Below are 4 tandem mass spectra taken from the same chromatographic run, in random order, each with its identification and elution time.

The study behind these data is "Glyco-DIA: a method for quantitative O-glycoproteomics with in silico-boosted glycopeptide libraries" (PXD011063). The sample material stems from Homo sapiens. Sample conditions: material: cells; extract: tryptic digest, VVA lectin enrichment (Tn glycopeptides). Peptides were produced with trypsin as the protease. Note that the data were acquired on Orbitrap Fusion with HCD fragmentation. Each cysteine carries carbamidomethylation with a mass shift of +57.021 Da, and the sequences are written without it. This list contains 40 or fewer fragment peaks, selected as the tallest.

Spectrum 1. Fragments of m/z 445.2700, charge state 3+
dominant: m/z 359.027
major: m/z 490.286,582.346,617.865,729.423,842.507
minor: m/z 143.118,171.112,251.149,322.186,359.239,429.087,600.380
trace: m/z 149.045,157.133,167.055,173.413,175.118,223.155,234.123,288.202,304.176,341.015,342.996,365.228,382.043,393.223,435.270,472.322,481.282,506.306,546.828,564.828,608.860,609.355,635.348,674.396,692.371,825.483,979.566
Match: VPETHKAVLALR (99%)
Fragment annotation: 617.865 is y11++ | 359.239 is y3 | 175.118 is y1 | 472.322 is y4 | 288.202 is y2 | 609.355 is y11-NH3++ | 692.371 is b6 | 608.860 is y11-H2O++
RT: 99.5 min

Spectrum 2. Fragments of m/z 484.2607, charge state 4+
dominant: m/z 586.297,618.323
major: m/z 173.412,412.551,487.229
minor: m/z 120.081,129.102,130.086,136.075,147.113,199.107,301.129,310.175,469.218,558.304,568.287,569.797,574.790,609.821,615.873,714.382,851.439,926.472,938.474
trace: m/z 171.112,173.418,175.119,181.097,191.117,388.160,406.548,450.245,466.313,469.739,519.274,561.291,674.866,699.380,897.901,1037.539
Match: HYSVVLPTVSHSGFLYK (99%)
Fragment annotation: 586.297 is b5 | 618.323 is y11++ | 487.229 is b4 | 412.551 is y11+++ | 938.474 is y8 | 469.218 is b4-H2O | 301.129 is b2 | 147.113 is y1 | 136.075 is immonium Y | 714.382 is y6 | 568.287 is b5-H2O | 120.081 is immonium F | 569.797 is y10++ | 558.304 is a5 | 130.086 is y1-NH3 | 851.439 is y7 | 199.107 is internal PT | 310.175 is y2 | 129.102 is y1-H2O | 469.739 is y8++ | 519.274 is y9++ | 1037.539 is y9 | 674.866 is y12++ | 181.097 is internal PT-H2O | 388.160 is b3 | 699.380 is b6 | 450.245 is y12+++ | 171.112 is internal PT-CO
RT: 102.1 min

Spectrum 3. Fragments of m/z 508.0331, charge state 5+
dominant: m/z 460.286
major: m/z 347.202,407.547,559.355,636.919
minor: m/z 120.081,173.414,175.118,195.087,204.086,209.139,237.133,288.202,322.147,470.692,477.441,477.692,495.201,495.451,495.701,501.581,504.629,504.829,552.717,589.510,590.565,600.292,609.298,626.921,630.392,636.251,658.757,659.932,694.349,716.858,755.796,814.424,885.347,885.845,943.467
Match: HVHCHLCCPDGHMQHAVLTAR (99%)
Fragment annotation: 460.286 is y4 | 407.547 is y11+++ | 559.355 is y5 | 347.202 is y3 | 658.757 is b10++ | 636.251 is b15+++ | 209.139 is a2 | 504.629 is parent-NH3^5 | 659.932 is b16+++ | 237.133 is b2 | 630.392 is y6 | 175.118 is y1 | 590.565 is b14+++ | 885.845 is b14++ isotope | 755.796 is b12++ | 716.858 is y13++ | 552.717 is b8++ | 885.347 is b14++ | 195.087 is internal GH | 504.829 is parent-NH3^5 isotope
RT: 76.4 min

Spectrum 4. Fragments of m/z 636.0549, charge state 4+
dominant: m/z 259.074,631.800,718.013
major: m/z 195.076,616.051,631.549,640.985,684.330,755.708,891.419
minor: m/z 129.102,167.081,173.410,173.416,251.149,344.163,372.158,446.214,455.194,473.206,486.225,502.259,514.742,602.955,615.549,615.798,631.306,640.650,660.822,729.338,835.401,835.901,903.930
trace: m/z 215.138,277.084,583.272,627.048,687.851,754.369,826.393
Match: EM(+15.99)ITMLHYDLLHHPYEPSGNK (99%)
Fragment annotation: 718.013 is y18+++ | 631.800 is parent-NH3++++ | 259.074 is b2-H2O | 755.708 is y19+++ | 631.549 is parent-H2O++++ | 891.419 is y8 | 684.330 is y17+++ | 640.985 is y16+++ isotope | 473.206 is b4-H2O | 446.214 is y8++ | 640.650 is y16+++ | 835.901 is y14++ isotope | 514.742 is y9++ | 602.955 is y15+++ | 502.259 is y5 | 903.930 is y15++ | 835.401 is y14++ | 372.158 is b3-H2O | 631.306 is y6 | 129.102 is y1-H2O | 251.149 is internal LH | 583.272 is y10++ | 277.084 is b2 | 215.138 is internal IT | 826.393 is y14-H2O++
RT: 96.2 min